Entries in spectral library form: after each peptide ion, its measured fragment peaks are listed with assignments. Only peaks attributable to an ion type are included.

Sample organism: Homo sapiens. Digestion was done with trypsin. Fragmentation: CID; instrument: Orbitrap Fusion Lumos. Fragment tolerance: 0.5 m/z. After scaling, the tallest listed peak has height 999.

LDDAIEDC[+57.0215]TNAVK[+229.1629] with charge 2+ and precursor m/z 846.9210
(344.22 45) = b3 | (376.33 803) = y1 | (387.20 38) = a4
(397.26 23) = b4-H2O | (415.21 158) = b4 | (475.40 382) = y2
(500.36 83) = a5 | (528.37 150) = b5 | (546.49 198) = y3
(639.91 48) = y9++ | (657.39 101) = b6 | (660.56 280) = y4
(675.46 45) = y10++ | (732.93 54) = y11++ | (754.34 20) = b7-H2O
(761.55 223) = y5 | (762.51 17) = y5 isotope | (772.55 171) = b7
(838.13 48) = precursor-H2O++ | (914.49 29) = b8-H2O | (921.64 314) = y6
(932.51 71) = b8 | (1015.48 38) = b9-H2O | (1033.53 78) = b9
(1036.66 577) = y7 | (1129.51 29) = b10-H2O | (1147.62 130) = b10 or y8-H2O
(1165.76 999) = y8 | (1200.57 61) = b11-H2O | (1201.51 64) = b11-NH3
(1218.60 260) = b11 | (1219.72 15) = b11 isotope | (1278.75 112) = y9
(1299.66 124) = b12-H2O | (1317.66 545) = b12 | (1318.70 40) = b12 isotope
How sure: high, 99%

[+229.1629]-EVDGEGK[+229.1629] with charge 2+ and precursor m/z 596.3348
(331.30 84) = a1 | (359.24 215) = b1 | (376.34 90) = y1
(430.37 48) = a2 | (433.38 378) = y2 | (458.35 148) = b2
(562.40 22) = y3 | (573.37 999) = b3 | (574.54 78) = b3 isotope
(587.39 252) = precursor-H2O++ | (619.43 973) = y4 | (620.44 15) = y4 isotope
(630.29 35) = b4 | (731.45 36) = a5 | (734.46 228) = y5
(735.41 13) = y5 isotope | (759.48 265) = b5 | (816.44 42) = b6
(833.59 244) = y6 | (834.58 55) = y6 isotope
How sure: high, 99%

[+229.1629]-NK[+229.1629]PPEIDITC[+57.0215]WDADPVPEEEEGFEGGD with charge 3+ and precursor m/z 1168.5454
(569.36 43) = b6++ | (626.96 73) = b7++ | (683.47 111) = b2-H2O or b8++
(710.24 30) = y7 | (733.98 46) = b9++ | (813.99 57) = b10++
(906.95 100) = b11++ | (964.60 170) = b12++ | (968.37 54) = y9
(1000.15 597) = b13++ | (1048.51 25) = b14-H2O++ | (1057.58 999) = b14++
(1106.13 42) = b15++ | (1146.73 52) = b16-H2O++ | (1155.76 831) = b16++
(1176.47 21) = y11-H2O | (1194.49 966) = y11 | (1195.54 123) = y11 isotope
(1268.71 117) = b18++ | (1333.25 105) = b19++ | (1390.59 446) = y13
(1391.54 75) = y13 isotope | (1397.87 115) = b20++ | (1462.26 133) = b21++
(1490.96 42) = b22++ | (1505.61 270) = y14 | (1506.61 33) = y14 isotope
(1564.42 151) = b23++ | (1576.65 52) = y15 | (1577.59 15) = y15 isotope
(1628.77 23) = b24++ | (1691.70 77) = y16 | (1692.79 11) = y16 isotope
(1877.75 22) = y17
How sure: high, 99%